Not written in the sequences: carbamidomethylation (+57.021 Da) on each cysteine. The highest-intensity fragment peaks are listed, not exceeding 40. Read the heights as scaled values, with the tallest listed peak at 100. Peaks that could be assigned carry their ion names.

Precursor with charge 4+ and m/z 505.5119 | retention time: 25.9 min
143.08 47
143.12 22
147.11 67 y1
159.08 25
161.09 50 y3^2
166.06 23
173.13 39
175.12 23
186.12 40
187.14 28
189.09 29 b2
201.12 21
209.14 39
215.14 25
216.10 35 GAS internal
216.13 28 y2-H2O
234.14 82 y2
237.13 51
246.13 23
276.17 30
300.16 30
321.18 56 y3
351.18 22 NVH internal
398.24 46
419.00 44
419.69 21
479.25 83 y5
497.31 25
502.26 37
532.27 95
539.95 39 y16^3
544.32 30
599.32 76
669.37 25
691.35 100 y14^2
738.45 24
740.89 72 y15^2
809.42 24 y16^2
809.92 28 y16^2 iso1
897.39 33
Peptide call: STNVHVYSRPGASAISASSK
ID confidence: probable
Modified residues: none | Elemental formula: C85H139N27O30 | Calculated monoisotopic mass: 2018.0181 Da | Matched intensity: 44% | Backbone bonds with an ion: 8 of 19 | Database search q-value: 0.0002 | Source protein: Catalase (CAT, M9P0A8) | Precursor neutral mass: 2018.018 Da | Order not shown by the fragments: S1-T2, N3-V4, Y7-I15, S16-A17

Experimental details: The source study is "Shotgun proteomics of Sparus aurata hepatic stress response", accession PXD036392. Origin (species): Sparus aurata. The protein sample was treated with trypsin for digestion. The instrument was Q Exactive.